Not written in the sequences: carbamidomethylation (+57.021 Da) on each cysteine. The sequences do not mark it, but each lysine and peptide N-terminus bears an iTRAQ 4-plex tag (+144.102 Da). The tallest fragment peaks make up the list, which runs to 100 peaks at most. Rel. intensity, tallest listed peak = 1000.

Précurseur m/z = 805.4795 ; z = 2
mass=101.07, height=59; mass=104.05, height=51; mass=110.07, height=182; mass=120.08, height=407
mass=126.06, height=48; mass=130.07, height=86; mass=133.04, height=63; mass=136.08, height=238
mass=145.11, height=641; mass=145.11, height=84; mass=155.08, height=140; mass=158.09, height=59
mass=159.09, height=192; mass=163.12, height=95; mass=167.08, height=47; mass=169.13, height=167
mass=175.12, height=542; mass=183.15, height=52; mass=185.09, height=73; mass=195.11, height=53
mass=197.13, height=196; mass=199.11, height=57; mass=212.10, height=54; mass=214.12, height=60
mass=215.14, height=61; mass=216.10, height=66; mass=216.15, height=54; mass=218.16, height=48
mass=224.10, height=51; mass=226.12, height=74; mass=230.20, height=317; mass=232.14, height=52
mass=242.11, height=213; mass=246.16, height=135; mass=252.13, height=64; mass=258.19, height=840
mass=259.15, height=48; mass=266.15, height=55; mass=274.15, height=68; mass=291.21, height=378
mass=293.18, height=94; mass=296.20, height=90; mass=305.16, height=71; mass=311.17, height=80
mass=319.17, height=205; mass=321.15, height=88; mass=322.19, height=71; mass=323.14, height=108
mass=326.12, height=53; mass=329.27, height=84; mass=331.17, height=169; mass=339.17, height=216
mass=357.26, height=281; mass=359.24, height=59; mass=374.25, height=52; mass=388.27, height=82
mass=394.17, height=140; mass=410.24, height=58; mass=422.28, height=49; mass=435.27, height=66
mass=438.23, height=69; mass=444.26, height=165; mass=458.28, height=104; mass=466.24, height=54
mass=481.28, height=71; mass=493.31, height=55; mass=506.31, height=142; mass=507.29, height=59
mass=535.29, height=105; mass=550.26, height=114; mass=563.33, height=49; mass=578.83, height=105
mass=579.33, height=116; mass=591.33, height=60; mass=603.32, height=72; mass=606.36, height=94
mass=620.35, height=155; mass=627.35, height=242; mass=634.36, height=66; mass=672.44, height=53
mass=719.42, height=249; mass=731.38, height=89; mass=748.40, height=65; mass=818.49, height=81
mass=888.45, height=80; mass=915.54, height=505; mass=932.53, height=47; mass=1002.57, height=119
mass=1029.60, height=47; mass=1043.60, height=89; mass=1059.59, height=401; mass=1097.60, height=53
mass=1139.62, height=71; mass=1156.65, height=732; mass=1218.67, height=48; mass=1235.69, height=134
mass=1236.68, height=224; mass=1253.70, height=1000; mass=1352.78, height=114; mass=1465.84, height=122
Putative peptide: LVPPGSPVVNALFR - 0.99
PTMs: only the fixed ones | Elemental formula: C73[13C]3H124N19[15N]O18 | Precursor error: -1.8 ppm | Explained intensity: 66% | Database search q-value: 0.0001 | Protein: Inositol-3-phosphate synthase 1 (Isyna1, Q9JHU9) | Cleavage: one end was not made by the enzyme
Annotated peaks: 175.12 is y1, 322.19 is y2, 435.27 is y3, 506.31 is y4, 620.35 is y5, 719.42 is y6, 818.49 is y7, 915.54 is y8, 458.28 is y8 2+, 1002.57 is y9, 1059.59 is y10, 1156.65 is y11, 578.83 is y11 2+, 1253.70 is y12, 627.35 is y12 2+, 1352.78 is y13, 258.19 is b1, 357.26 is b2, 158.09 is y1-NH3, 305.16 is y2-NH3, 603.32 is y5-NH3, 1139.62 is y11-NH3, 1235.69 is y12-H2O, 1236.68 is y12-NH3, 230.20 is a1, 329.27 is a2, 155.08 is internal-PG, 167.08 is internal-SP-H2O, 169.13 is internal-VP-CO, 185.09 is internal-SP, 195.11 is internal-PP, 197.13 is internal-VP, 214.12 is internal-VN, 224.10 is internal-PGS-H2O, 242.11 is internal-PGS, 252.13 is internal-PPG, 296.20 is internal-PVV, 339.17 is internal-PPGS, 410.24 is internal-PVVN, 438.23 is internal-PGSPV, 481.28 is internal-PVVNA, 535.29 is internal-PPGSPV, 120.08 is imm F, 145.11 is whole tag, 579.33 is y11 2+ M+1

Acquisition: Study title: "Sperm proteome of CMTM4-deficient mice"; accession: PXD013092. The sample was obtained from Mus musculus. Experimental condition: material: sperm; itraq mix: Cmtm4 knockout and wild type. The digest was prepared with trypsin. Spectra were acquired on Q Exactive.